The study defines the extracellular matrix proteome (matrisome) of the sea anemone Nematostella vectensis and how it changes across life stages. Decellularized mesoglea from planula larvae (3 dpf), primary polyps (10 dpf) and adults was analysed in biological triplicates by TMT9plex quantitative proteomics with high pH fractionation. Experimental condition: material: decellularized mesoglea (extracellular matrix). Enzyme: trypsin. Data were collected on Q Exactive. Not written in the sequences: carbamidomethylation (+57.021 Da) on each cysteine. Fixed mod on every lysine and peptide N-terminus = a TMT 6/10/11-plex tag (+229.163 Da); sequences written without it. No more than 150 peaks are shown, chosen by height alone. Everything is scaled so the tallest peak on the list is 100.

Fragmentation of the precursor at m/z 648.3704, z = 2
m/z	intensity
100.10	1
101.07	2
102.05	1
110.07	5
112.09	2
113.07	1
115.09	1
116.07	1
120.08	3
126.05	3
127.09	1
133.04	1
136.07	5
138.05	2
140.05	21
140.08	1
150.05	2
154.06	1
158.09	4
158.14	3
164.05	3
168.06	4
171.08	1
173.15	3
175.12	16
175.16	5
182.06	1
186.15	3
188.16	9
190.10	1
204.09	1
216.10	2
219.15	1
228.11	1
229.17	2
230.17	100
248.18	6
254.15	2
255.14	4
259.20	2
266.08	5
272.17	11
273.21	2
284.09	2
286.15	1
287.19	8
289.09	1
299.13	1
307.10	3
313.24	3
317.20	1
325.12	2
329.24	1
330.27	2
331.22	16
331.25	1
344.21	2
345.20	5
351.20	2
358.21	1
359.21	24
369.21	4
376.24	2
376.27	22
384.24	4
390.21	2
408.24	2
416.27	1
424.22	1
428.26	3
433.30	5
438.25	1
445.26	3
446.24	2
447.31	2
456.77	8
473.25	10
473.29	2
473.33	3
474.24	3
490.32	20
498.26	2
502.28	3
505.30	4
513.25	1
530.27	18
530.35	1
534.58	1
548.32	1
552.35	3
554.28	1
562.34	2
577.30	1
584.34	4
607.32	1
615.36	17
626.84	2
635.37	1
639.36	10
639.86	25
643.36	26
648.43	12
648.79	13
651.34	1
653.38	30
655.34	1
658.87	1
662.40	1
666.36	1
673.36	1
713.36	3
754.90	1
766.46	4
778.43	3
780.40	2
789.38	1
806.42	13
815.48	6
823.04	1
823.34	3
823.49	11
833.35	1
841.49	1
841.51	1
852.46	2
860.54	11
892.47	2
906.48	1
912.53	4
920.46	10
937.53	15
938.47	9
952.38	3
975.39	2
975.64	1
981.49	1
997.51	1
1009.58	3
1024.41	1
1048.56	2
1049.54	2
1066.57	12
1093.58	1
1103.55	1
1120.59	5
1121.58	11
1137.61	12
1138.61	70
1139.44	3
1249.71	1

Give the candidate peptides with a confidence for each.
ENGIYNK 99%

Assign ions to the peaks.
- 102.05: imm. E
- 136.07: imm. Y
- 230.17: whole tag
- 331.22: a1
- 359.21: b1
- 376.27: y1
- 445.26: a2
- 473.25: b2
- 473.29: y2-NH3
- 490.32: y2
- 502.28: a3
- 513.25: b3-NH3
- 530.27: b3
- 615.36: a4
- 635.37: y3-H2O
- 639.36: p-H2O++
- 639.86: p-NH3++
- 643.36: b4
- 653.38: y3
- 766.46: y4
- 778.43: a5
- 806.42: b5
- 823.49: y5
- 892.47: a6
- 920.46: b6
- 937.53: y6

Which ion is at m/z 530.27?
The peak at m/z 530.27 is b3: the first 3 residues (ENG), charge 1+.

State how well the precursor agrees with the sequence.
The calculated m/z comes out at 648.3716, for an error of -1.9 ppm.

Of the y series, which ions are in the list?
y1, y2, y3, y4, y5 and y6.

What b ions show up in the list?
b1, b2, b3, b4, b5 and b6.